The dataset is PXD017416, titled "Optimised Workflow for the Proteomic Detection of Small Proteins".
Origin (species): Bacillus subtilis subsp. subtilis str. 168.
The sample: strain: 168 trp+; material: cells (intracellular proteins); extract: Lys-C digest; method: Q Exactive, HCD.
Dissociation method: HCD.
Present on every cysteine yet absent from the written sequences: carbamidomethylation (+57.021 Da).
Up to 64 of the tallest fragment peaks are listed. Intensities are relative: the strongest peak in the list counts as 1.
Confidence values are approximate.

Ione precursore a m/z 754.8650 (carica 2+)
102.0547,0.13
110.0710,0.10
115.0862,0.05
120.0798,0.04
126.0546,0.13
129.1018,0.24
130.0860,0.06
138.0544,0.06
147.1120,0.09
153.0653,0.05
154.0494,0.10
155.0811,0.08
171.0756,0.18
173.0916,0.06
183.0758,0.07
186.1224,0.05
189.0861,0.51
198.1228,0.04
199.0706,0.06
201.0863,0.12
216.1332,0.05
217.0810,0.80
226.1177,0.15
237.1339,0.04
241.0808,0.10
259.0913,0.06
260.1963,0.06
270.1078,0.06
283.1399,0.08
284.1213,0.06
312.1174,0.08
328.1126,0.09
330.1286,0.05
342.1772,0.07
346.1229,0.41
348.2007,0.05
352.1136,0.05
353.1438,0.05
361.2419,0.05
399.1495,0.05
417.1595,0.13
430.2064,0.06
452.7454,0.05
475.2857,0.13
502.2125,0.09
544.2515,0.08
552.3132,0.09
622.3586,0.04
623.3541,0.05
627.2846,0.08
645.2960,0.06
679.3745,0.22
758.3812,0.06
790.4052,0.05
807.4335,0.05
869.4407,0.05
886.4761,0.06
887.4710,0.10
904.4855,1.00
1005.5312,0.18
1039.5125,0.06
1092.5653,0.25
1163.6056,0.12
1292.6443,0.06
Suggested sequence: SEEASTPQGFNTLK, probability 0.99
Elemental formula: C64H101N17O25; Monoisotopic mass: 1507.7155 Da; Matched intensity: 76%; Backbone bonds with an ion: 12 of 13; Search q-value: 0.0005; Species: Bacillus subtilis; Measured neutral mass: 1507.715 Da; Peptide ends: one end was not made by the enzyme; Stretches of unproven order: S1-E2
Fragment matches: 102.0547 is Imm-E; 120.0798 is Imm-F; 129.1018 is y1-H2O; 130.0860 is y1-NH3; 147.1120 is y1; 173.0916 is int. EA-CO; 183.0758 is int. EA-H2O; 189.0861 is a2; 198.1228 is int. PQ-CO; 199.0706 is b2-H2O; 201.0863 is int. EA; 217.0810 is b2; 226.1177 is int. PQ; 241.0808 is int. EE-H2O; 259.0913 is int. EE; 260.1963 is y2; 283.1399 is int. PQG; 312.1174 is int. EEA-H2O; 328.1126 is b3-H2O; 330.1286 is int. EEA; 346.1229 is b3; 361.2419 is y3; 399.1495 is b4-H2O; 417.1595 is b4; 430.2064 is int. PQGF; 452.7454 is y8²⁺; 475.2857 is y4; 544.2515 is int. PQGFN; 622.3586 is y5; 645.2960 is int. PQGFNT; 679.3745 is y6; 790.4052 is y7-NH3; 807.4335 is y7; 886.4761 is y8-H2O; 904.4855 is y8; 1005.5312 is y9; 1092.5653 is y10; 1163.6056 is y11; 1292.6443 is y12